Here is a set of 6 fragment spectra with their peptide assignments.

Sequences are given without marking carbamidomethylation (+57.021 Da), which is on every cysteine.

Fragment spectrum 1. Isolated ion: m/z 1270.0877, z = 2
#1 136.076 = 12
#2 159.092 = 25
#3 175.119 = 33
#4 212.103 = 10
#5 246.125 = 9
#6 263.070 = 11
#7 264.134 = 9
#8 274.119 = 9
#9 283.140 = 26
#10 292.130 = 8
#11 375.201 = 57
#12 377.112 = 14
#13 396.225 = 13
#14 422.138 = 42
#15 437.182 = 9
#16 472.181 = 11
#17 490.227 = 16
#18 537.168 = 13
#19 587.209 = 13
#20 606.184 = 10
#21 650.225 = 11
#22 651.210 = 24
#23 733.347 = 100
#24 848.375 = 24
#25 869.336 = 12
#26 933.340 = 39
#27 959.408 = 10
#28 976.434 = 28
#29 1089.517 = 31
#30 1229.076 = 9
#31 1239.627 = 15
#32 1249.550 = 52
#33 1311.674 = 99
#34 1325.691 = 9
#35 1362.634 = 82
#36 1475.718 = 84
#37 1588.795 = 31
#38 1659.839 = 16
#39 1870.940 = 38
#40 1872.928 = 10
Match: QYM[Oxidation]DNPNAIILCIQDGSVDAER picked at isotope +1
Match confidence: 99%
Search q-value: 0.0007 | Order not shown by the fragments: Q1-Y2, M3-N5, P6-N7, G16-V18, A20-E21
Fragment assignments: 136.076 [immonium Y], 175.119 [y1], 212.103 [int NP], 263.070 [int M[Oxidation]D], 264.134 [a2], 274.119 [b2-H2O], 283.140 [int PNA], 292.130 [b2], 375.201 [y3], 377.112 [int M[Oxidation]DN], 396.225 [int PNAI], 422.138 [b3-NH3], 490.227 [y4], 537.168 [b4-NH3], 650.225 [b5-H2O], 651.210 [b5-NH3], 733.347 [y7], 848.375 [y8], 933.340 [b8-NH3], 959.408 [y9-NH3], 976.434 [y9], 1089.517 [y10], 1249.550 [y11], 1362.634 [y12], 1475.718 [y13], 1588.795 [y14], 1659.839 [y15], 1870.940 [y17]

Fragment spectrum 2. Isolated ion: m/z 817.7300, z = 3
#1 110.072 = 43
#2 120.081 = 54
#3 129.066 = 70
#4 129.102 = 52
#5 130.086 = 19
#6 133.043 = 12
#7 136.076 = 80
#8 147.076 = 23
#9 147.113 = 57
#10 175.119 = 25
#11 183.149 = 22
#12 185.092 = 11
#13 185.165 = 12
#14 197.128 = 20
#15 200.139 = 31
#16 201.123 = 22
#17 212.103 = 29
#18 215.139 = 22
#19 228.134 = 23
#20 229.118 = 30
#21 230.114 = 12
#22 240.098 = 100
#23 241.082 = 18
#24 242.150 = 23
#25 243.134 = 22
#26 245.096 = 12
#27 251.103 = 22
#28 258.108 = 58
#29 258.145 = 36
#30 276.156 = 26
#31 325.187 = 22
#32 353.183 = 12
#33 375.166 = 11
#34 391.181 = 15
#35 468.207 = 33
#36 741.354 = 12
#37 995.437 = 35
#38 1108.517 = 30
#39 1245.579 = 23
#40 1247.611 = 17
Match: EQIDYQTITLHIVQDDFDEK picked at isotope +1
Match confidence: 90%
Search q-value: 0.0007 | Order not shown by the fragments: E1-Q2, I3-L10, V13-F17
Fragment assignments: 110.072 [immonium H], 120.081 [immonium F], 129.102 [y1-H2O], 130.086 [y1-NH3], 136.076 [immonium Y], 147.113 [y1], 197.128 [int TI-H2O], 200.139 [int VQ-CO], 201.123 [int ID-CO], 215.139 [int TI], 228.134 [int VQ], 229.118 [int ID], 230.114 [a2], 240.098 [b2-H2O], 241.082 [b2-NH3], 242.150 [int QI], 258.108 [b2], 258.145 [y2-H2O], 276.156 [y2], 353.183 [b3-H2O], 391.181 [y3], 468.207 [b4-H2O], 995.437 [y8], 1108.517 [y9], 1245.579 [y10]

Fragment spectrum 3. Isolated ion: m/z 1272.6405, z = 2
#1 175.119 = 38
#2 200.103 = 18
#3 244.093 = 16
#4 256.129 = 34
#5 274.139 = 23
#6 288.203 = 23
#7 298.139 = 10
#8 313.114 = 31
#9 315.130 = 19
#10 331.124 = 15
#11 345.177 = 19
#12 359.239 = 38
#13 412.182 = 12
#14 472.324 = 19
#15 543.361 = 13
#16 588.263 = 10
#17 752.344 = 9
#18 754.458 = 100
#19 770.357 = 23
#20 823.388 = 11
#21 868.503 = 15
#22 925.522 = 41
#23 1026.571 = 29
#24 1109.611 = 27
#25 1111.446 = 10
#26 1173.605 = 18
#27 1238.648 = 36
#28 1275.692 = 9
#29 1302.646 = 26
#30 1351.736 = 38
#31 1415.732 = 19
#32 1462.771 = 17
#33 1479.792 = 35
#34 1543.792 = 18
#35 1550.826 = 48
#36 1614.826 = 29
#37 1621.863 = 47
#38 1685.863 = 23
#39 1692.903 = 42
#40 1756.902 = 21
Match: SSVAQDSLAAAQLEM[Oxidation]TGNPNALALR
Match confidence: 99%
Precursor error: +0.6 ppm | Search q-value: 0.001 | Specificity: one end was not made by the enzyme | Order not shown by the fragments: S1-V3, Q5-D6, S7-L8, P19-N20
Fragment assignments: 175.119 [y1], 200.103 [int AQ], 244.093 [int QD], 256.129 [b3-H2O], 274.139 [b3], 288.203 [y2], 313.114 [int QDS-H2O], 315.130 [int AQD], 331.124 [int QDS], 345.177 [b4], 359.239 [y3], 472.324 [y4], 543.361 [y5], 588.263 [b6], 754.458 [y7], 868.503 [y8], 925.522 [y9], 1026.571 [y10], 1109.611 [y11-CH4SO], 1173.605 [y11], 1238.648 [y12-CH4SO], 1302.646 [y12], 1351.736 [y13-CH4SO], 1415.732 [y13], 1479.792 [y14-CH4SO], 1543.792 [y14], 1550.826 [y15-CH4SO], 1614.826 [y15], 1621.863 [y16-CH4SO], 1685.863 [y16], 1692.903 [y17-CH4SO], 1756.902 [y17]

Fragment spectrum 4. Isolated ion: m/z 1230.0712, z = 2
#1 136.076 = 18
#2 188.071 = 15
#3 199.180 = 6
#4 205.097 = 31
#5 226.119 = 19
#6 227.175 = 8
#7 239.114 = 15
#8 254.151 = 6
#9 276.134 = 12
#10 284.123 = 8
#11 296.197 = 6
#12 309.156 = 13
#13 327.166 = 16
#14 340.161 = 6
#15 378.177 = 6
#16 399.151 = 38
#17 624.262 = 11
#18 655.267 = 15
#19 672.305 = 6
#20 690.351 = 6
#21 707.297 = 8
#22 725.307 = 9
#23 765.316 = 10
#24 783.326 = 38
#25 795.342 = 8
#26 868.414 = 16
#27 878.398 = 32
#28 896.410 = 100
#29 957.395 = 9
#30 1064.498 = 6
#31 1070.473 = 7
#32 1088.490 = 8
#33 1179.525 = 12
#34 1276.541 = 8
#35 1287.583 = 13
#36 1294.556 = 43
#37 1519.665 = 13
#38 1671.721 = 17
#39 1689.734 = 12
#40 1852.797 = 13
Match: THTEGEQLPADDPQTSYLISAW
Match confidence: 99%
Precursor error: -0.4 ppm | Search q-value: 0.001 | Specificity: one end was not made by the enzyme | Order not shown by the fragments: T1-H2, E4-E6, P9-A10, P13-Q14, T15-S20
Fragment assignments: 136.076 [immonium Y], 199.180 [int LI-CO], 205.097 [y1], 226.119 [int PQ], 227.175 [int LI], 239.114 [b2], 276.134 [y2], 284.123 [int PAD], 309.156 [int PQT-H2O], 327.166 [int PQT], 340.161 [b3], 399.151 [int PADD], 624.262 [int PADDPQ], 655.267 [b6], 765.316 [b7-H2O], 783.326 [b7], 868.414 [a8], 878.398 [b8-H2O], 896.410 [b8], 1064.498 [b10], 1179.525 [b11], 1276.541 [b12-H2O], 1294.556 [b12], 1519.665 [b14], 1689.734 [b16-H2O], 1852.797 [b17-H2O]

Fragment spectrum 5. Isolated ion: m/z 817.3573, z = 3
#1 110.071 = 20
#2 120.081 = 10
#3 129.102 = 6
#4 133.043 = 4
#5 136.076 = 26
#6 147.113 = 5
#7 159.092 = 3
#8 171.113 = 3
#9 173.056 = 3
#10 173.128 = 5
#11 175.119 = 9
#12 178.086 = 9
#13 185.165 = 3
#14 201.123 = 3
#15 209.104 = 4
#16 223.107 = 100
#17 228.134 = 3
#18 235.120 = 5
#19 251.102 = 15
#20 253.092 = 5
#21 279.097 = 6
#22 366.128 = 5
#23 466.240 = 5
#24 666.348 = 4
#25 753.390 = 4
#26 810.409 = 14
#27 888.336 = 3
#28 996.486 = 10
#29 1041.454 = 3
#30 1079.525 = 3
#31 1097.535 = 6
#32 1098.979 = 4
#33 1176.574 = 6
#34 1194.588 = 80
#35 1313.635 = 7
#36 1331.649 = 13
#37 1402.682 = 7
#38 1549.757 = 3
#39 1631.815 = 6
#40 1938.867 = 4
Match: SYDGSCNNFAHPTWGSSLSGFR picked at isotope +3
Match confidence: 99%
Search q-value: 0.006 | Order not shown by the fragments: S1-Y2, G4-N8, S16-L18, S19-F21
Fragment assignments: 110.071 [immonium H], 120.081 [immonium F], 133.043 [immonium C(cam)], 136.076 [immonium Y], 159.092 [immonium W], 173.056 [int DG], 173.128 [int SL-CO], 175.119 [y1], 201.123 [int SL], 209.104 [int AH], 223.107 [a2], 235.120 [int HP], 251.102 [b2], 279.097 [int YD], 366.128 [b3], 466.240 [y4], 753.390 [y7], 810.409 [y8], 996.486 [y9], 1079.525 [y10-H2O], 1097.535 [y10], 1098.979 [y20²⁺], 1176.574 [y11-H2O], 1194.588 [y11], 1313.635 [y12-H2O], 1331.649 [y12], 1402.682 [y13], 1549.757 [y14]

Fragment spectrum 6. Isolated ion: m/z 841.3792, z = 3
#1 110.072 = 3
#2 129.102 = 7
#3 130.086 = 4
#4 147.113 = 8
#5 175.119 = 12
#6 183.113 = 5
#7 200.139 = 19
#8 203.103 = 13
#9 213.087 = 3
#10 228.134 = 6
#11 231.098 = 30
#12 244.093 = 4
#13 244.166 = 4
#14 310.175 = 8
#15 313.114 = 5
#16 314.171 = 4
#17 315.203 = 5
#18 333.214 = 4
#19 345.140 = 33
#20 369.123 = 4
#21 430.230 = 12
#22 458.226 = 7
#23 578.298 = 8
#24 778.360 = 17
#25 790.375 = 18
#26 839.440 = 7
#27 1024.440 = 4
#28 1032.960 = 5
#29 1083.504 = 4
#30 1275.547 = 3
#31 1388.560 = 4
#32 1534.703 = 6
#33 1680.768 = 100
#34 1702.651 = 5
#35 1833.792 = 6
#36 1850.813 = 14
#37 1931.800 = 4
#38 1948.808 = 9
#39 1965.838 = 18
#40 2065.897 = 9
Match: TENIVN[Deamidated]GSGDLNHNHEPDMNSVK
Match confidence: 85%
Precursor error: +0.7 ppm | Order not shown by the fragments: T1-E2, G7-D10, L11-E16, P17-D18, M19-N20, S21-V22
Fragment assignments: 110.072 [immonium H], 129.102 [y1-H2O], 130.086 [y1-NH3], 147.113 [y1], 200.139 [int NI-CO], 203.103 [a2], 213.087 [b2-H2O], 228.134 [int NI], 231.098 [b2], 244.093 [int EN], 315.203 [y3-H2O], 333.214 [y3], 345.140 [b3], 430.230 [y4-NH3], 458.226 [b4], 578.298 [y5], 790.375 [y7], 1024.440 [y19-NH3²⁺], 1032.960 [y19²⁺], 1083.504 [b11-H2O], 1534.703 [y13], 1833.792 [y17-NH3], 1850.813 [y17], 1948.808 [y18-NH3], 1965.838 [y18]

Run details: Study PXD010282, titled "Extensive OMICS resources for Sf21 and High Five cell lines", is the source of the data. The study covers Spodoptera frugiperda and Trichoplusia ni. Proteogenomic resource study building genome assemblies and gene predictions for the insect cell lines Sf21 (Spodoptera frugiperda) and High Five (Trichoplusia ni). Deep proteomes of each cell line were acquired to validate predicted genes; there is no experimental treatment. The proteins underwent trypsin digestion. Fragment m/z values are singly charged equivalents where a charge could be assigned, and as recorded otherwise.